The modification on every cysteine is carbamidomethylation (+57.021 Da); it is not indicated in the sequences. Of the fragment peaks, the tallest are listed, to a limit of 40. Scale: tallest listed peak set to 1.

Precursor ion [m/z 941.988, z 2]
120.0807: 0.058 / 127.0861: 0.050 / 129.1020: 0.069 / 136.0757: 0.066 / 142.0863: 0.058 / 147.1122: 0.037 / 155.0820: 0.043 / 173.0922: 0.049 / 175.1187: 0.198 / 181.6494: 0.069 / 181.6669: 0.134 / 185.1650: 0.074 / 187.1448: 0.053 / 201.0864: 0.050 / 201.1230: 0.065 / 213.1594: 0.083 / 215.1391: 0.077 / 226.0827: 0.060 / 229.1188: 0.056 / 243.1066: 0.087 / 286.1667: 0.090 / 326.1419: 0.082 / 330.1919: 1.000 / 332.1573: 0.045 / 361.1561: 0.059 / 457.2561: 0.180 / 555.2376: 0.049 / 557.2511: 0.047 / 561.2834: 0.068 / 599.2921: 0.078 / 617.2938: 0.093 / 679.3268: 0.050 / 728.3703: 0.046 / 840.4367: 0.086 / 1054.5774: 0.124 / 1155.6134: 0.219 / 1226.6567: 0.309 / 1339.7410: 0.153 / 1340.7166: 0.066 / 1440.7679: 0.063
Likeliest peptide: AENQTLATITLQNYFR - firm
Mods: none | Theoretical neutral mass: 1881.9585 Da | Intensity explained: 35% | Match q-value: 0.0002 | Taxon: Mycobacterium tuberculosis | Observed mass: 1881.961 Da | Order not shown by the fragments: A1-E2, N3-Q4, I9-T10, L11-Q12, N13-F15
Labelled peaks:
175.1187: y1 +R
599.2921: y4 +NYF
840.4367: y6 +LQ
1054.5774: y8 +IT
1155.6134: y9 +T
1226.6567: y10 +A
1339.7410: y11 +L
1440.7679: y12 +T
201.0864: b2 +AE
728.3703: b7
173.0922: a2
120.0807: imm. F
136.0757: imm. Y

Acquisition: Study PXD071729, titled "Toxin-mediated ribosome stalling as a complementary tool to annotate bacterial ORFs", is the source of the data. In terms of species, the sample is from Mycobacterium tuberculosis H37Rv. Proteolysis: trypsin. Instrument | Orbitrap Eclipse.